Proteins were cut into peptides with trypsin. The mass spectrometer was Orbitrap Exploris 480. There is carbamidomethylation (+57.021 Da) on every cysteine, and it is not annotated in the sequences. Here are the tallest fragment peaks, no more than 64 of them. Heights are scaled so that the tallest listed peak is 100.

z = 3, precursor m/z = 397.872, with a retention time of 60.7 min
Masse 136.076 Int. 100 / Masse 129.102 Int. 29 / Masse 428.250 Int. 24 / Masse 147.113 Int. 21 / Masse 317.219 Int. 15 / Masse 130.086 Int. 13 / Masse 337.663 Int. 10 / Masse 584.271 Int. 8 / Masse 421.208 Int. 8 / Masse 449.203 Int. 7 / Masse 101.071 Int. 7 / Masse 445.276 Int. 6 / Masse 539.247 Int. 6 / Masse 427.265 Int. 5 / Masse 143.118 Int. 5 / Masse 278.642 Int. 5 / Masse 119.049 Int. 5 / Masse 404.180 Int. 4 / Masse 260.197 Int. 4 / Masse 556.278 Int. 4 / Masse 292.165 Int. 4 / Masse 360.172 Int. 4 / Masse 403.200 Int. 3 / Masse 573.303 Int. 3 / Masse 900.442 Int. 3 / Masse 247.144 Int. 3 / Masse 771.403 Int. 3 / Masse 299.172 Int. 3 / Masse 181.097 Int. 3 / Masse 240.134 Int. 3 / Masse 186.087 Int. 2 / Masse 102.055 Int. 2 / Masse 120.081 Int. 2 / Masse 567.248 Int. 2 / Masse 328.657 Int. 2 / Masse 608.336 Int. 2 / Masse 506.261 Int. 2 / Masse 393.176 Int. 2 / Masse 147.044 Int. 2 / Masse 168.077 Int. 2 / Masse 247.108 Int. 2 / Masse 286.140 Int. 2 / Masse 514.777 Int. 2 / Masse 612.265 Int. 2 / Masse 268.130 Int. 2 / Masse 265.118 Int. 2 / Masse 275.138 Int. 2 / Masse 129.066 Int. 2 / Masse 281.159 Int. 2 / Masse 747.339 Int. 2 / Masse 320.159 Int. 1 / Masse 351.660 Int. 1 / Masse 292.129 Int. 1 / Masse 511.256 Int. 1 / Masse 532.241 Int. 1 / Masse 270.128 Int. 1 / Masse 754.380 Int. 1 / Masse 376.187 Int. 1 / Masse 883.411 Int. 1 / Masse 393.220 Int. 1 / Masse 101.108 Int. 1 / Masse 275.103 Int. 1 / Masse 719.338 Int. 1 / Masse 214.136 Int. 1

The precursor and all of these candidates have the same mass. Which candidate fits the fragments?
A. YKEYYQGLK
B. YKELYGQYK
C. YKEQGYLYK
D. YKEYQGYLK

Candidate A, YKEYYQGLK. The counts of b and y ions that match are 12 for A, 7 for B, 7 for C and 9 for D.

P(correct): 99%
Assignments: 101.071: Imm-Q | 101.108: Imm-K | 102.055: Imm-E | 129.102: y1-H2O | 130.086: y1-NH3 | 136.076: Imm-Y | 147.113: y1 | 186.087: int(QG) | 260.197: y2 | 275.138: b2-NH3 | 292.129: int(YQ) | 292.165: b2 | 299.172: int(QGL) | 317.219: y3 | 403.200: b3-H2O | 404.180: b3-NH3 | 421.208: b3 | 427.265: y4-H2O | 428.250: y4-NH3 | 445.276: y4 | 506.261: y8-NH3²⁺ | 514.777: y8²⁺ | 556.278: a4 | 567.248: b4-NH3 | 584.271: b4 | 608.336: y5 | 719.338: a5 | 747.339: b5 | 754.380: y6-NH3 | 771.403: y6 | 883.411: y7-NH3 | 900.442: y7